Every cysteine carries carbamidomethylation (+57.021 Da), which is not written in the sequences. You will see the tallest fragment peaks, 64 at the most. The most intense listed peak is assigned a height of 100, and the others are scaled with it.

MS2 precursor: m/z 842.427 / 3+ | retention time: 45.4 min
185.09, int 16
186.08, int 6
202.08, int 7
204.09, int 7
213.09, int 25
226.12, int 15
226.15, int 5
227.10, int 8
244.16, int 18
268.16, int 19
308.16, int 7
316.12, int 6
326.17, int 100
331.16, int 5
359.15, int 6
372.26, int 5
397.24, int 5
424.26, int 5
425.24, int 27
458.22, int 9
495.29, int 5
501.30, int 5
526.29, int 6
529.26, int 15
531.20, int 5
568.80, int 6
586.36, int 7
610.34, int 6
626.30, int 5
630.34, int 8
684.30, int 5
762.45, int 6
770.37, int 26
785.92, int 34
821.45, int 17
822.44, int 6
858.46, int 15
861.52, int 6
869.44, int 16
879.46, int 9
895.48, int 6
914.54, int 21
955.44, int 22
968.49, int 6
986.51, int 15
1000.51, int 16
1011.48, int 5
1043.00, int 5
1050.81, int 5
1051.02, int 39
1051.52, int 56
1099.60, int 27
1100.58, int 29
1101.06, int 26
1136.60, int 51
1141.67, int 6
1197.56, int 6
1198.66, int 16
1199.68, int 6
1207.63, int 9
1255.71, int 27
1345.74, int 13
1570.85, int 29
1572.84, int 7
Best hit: DPLVTDQDAPQFVLQEVEEKPK, 0.99
Mods: none | Monoisotopic mass: 2524.2697 Da | Intensity explained: 57% | Bond coverage: 15 of 21 | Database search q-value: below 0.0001 | Source protein: Protein LTV1 homolog (NEZAVI_LOCUS15735, A0A9P0MZI2) | Protein positions: 25-46 | Organism: Nezara viridula | Residues the ladder does not order: D1-P2, D6-D8, P10-Q11, E16-V17, P21-K22
Peak labels: b3+ at 326.17 | y18++ M+1 at 1051.52 | y18++ at 1051.02 | y13++ at 785.92 | y13+ at 1570.85 | y9+ at 1099.60 | b4+ at 425.24 | b2+ at 213.09 | b9+ at 955.44 | y2+ at 244.16 | y14++ at 821.45 | y10+ at 1198.66 | y17++ at 1000.51 | a2+ at 185.09 | int(PQ) at 226.12 | y8+ at 986.51 | y7+ at 858.46 | y11+ at 1345.74 | y5+ at 630.34 | b3-H2O+ at 308.16 | b5+ at 526.29 | y8-H2O+ at 968.49 | y2-H2O+ at 226.15 | y4+ at 501.30 | a4+ at 397.24 | y3+ at 372.26

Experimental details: Sample origin: Nezara viridula. The sample: material: salivary glands; sex and stage: mature female; extract: soluble protein extract, trypsin digest. Cleavage enzyme: trypsin. Note that the instrument was Q Exactive Plus.